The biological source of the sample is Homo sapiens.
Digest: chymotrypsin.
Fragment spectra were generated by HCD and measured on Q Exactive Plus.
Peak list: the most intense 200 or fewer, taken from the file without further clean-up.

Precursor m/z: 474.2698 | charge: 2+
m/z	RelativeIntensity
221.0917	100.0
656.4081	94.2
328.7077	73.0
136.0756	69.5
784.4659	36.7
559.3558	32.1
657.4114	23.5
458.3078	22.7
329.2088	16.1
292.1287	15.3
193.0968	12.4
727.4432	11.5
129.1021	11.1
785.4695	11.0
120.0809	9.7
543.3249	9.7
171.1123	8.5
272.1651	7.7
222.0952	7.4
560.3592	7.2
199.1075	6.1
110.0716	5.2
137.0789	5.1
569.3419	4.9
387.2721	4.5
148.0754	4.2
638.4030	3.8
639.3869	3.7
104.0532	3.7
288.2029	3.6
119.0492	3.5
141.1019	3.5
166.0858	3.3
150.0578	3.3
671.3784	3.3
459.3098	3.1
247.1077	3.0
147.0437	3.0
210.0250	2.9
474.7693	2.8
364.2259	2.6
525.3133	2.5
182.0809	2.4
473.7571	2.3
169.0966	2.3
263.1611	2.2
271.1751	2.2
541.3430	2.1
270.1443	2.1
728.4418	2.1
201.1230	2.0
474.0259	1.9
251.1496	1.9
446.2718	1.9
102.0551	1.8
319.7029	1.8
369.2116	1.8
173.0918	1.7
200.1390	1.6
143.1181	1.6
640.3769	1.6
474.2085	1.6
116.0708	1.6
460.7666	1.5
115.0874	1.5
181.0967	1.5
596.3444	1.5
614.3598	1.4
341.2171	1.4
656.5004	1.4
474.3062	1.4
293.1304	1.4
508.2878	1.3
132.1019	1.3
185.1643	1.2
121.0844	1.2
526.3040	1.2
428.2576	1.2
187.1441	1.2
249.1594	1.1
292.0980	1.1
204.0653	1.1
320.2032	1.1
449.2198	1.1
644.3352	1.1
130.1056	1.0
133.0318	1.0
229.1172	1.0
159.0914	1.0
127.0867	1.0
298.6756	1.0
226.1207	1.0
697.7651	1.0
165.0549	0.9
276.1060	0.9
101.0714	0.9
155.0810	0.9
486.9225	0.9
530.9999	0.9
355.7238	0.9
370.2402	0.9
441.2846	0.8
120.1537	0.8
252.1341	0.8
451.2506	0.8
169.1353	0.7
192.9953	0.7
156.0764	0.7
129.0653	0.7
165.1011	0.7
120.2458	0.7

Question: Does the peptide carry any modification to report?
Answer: No modifications to list.

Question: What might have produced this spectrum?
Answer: YGAPTAVRL
Certainty: 99%
Alternatives: none

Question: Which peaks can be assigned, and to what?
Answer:
| m/z | ion |
|---|---|
| 132.1019 | y(1) |
| 288.2029 | y(2) |
| 387.2721 | y(3) |
| 458.3078 | y(4) |
| 559.3558 | y(5) |
| 656.4081 | y(6) |
| 328.7077 | y(6)^2+ |
| 727.4432 | y(7) |
| 364.2259 | y(7)^2+ |
| 784.4659 | y(8) |
| 221.0917 | b(2) |
| 292.1287 | b(3) |
| 271.1751 | y(2)-NH3 |
| 370.2402 | y(3)-NH3 |
| 441.2846 | y(4)-NH3 |
| 541.3430 | y(5)-H2O |
| 638.4030 | y(6)-H2O |
| 639.3869 | y(6)-NH3 |
| 319.7029 | y(6)-H2O^2+ |
| 193.0968 | a(2) |
| 101.0714 | internal-GA-CO |
| 129.0653 | internal-GA |
| 141.1019 | internal-AP-CO |
| 143.1181 | internal-AV-CO |
| 155.0810 | internal-TA-H2O |
| 169.0966 | internal-AP |
| 171.1123 | internal-AV |
| 173.0918 | internal-TA |
| 181.0967 | internal-PT-H2O |
| 199.1075 | internal-PT |
| 252.1341 | internal-APT-H2O |
| 270.1443 | internal-APT |
| 369.2116 | internal-PTAV |
| 428.2576 | internal-TAVR |
| 525.3133 | internal-PTAVR |
| 136.0756 | imm(Y) |
| 137.0789 | imm(Y) isotope |
| 222.0952 | b(2) isotope |
| 293.1304 | b(3) isotope |
| 320.2032 | y(6)-H2O^2+ isotope |
| 329.2088 | y(6)^2+ isotope |
| 459.3098 | y(4) isotope |
| 560.3592 | y(5) isotope |
| 657.4114 | y(6) isotope |
| 728.4418 | y(7) isotope |
| 785.4695 | y(8) isotope |

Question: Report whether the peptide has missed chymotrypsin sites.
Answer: 1 found, after Y1.

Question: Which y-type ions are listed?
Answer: y1, y2, y3, y4, y5, y6, y7 and y8.